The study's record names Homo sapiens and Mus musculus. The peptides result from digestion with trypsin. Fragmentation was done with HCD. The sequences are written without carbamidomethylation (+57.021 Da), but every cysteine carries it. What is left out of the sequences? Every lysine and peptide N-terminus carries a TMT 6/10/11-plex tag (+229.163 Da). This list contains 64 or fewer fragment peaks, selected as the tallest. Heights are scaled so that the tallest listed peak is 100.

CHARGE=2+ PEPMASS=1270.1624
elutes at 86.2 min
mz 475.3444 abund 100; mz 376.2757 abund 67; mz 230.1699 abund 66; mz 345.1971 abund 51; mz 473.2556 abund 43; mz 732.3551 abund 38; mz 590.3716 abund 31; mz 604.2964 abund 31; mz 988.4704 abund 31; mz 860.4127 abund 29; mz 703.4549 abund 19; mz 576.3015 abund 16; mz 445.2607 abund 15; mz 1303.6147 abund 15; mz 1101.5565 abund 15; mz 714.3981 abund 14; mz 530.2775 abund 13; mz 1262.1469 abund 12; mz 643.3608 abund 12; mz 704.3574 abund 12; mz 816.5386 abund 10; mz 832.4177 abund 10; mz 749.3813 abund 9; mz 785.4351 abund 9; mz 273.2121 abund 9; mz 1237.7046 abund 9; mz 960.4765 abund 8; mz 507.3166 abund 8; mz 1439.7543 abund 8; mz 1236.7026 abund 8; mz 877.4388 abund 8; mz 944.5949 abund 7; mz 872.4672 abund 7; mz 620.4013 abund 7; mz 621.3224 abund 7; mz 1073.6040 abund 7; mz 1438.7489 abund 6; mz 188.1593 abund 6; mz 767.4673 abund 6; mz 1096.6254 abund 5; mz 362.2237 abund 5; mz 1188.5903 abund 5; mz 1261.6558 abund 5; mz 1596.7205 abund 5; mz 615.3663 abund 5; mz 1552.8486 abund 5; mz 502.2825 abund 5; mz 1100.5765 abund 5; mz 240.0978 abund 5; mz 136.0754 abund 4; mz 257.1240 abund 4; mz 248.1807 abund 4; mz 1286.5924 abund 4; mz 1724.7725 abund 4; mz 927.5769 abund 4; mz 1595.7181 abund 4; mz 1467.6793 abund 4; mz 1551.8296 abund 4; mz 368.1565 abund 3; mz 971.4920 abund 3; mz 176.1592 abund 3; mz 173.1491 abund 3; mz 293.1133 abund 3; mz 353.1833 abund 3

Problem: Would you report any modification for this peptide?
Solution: No modification to report.

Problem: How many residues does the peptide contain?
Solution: 17 residues long.

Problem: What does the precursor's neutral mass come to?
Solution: 2538.310 Da, calculated as (m/z − 1.00728) × 2.

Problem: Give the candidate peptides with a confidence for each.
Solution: DQMQQQLSDYEQLLDVK
Confidence in the match: 99%

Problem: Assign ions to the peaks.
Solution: 376.2757: y1, 475.3444: y2, 590.3716: y3, 703.4549: y4, 816.5386: y5, 944.5949: y6, 1236.7026: y8, 345.1971: b1, 473.2556: b2, 604.2964: b3, 732.3551: b4, 860.4127: b5, 988.4704: b6, 1101.5565: b7, 1188.5903: b8, 1303.6147: b9, 1595.7181: b11, 927.5769: y6-NH3, 1286.5924: b9-NH3, 445.2607: a2, 576.3015: a3, 704.3574: a4, 832.4177: a5, 960.4765: a6, 1261.6558: p-NH3^2+, 257.1240: int. QQ, 293.1133: int. YE, 136.0754: Imm-Y, 230.1699: whole tag, 1237.7046: y8 isotope, 1262.1469: p-NH3^2+ isotope, 1596.7205: b11 isotope